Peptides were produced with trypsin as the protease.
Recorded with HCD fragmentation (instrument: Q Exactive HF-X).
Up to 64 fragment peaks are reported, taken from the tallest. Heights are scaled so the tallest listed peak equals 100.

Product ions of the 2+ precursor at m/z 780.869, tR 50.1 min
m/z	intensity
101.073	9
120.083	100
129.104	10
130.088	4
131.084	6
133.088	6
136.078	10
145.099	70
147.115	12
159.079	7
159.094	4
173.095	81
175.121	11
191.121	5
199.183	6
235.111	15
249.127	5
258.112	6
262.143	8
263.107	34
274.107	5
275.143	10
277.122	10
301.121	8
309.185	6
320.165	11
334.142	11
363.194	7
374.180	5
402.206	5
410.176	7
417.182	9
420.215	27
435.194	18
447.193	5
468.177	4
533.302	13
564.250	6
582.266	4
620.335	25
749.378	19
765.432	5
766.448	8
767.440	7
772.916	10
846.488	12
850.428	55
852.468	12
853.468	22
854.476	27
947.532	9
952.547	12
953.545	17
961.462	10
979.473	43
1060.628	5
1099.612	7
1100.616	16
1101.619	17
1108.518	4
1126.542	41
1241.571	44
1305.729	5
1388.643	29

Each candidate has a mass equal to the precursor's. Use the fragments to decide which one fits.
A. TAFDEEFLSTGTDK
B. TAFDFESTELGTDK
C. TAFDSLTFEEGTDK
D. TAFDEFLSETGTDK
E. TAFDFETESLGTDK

Selected: E, TAFDFETESLGTDK. Count the b and y ions that match: 10 for A, 14 for B, 10 for C, 11 for D and 16 for E.

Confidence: near certain, 99%
Fragment assignments: Imm-F = 120.083 | b2 = 173.095 | a2 = 145.099 | y8 = 850.428 | y11 = 1241.571 | y9 = 979.473 | y10 = 1126.542 | int(FD) = 263.107 | y12 = 1388.643 | y4 = 420.215 | y6 = 620.335 | y7 = 749.378 | b4 = 435.194 | int(FD-CO) = 235.111 | y5 = 533.302 | y1 = 147.115 | b3 = 320.165 | int(AFD) = 334.142 | y9-H2O = 961.462 | int(FE) = 277.122 | y1-H2O = 129.104 | b4-H2O = 417.182 | y2 = 262.143 | int(FDF) = 410.176 | int(GT) = 159.079 | y3 = 363.194 | b5-H2O = 564.250 | int(GT-CO) = 131.084 | int(FE-CO) = 249.127 | y4-H2O = 402.206 | int(GTD) = 274.107 | b5 = 582.266 | y1-NH3 = 130.088